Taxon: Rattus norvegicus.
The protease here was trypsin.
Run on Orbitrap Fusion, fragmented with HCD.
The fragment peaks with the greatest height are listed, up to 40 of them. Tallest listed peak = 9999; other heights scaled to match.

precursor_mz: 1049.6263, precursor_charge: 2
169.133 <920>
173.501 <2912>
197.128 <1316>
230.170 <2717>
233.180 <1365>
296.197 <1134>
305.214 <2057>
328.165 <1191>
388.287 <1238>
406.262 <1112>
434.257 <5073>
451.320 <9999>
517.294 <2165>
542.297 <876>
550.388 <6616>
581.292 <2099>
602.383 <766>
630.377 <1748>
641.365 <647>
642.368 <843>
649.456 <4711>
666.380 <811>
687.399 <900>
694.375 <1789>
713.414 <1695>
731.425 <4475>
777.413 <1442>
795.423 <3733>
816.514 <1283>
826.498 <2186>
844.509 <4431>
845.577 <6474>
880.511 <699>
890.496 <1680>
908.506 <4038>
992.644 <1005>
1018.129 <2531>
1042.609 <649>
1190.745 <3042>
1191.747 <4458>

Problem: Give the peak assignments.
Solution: y1 = 451.320 | y2 = 550.388 | y5 = 845.577 | b1 = 434.257 | y3 = 649.456 | b4-CH4SO = 731.425 | y8 13C = 1191.747 | b5-CH4SO = 844.509 | b5 = 908.506 | b4 = 795.423 | y8 = 1190.745 | b2-CH4SO = 517.294 | b2 = 581.292 | intact tag = 305.214 | b3 = 694.375 | b3-CH4SO = 630.377 | b5-H2O = 890.496 | b4-H2O = 777.413 | int(PV) = 197.128 | int(PVV) = 296.197 | a1 = 406.262 | y6 = 992.644 | int(PV-CO) = 169.133 | int(PTFPV) = 542.297 | a3 = 666.380 | a5 = 880.511 | b7-CH4SO = 1042.609 | int(PTFPVV) = 641.365

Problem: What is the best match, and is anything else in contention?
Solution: (+304.21)-EM(+15.99)LTLPTFPVVVK(+304.21) 99%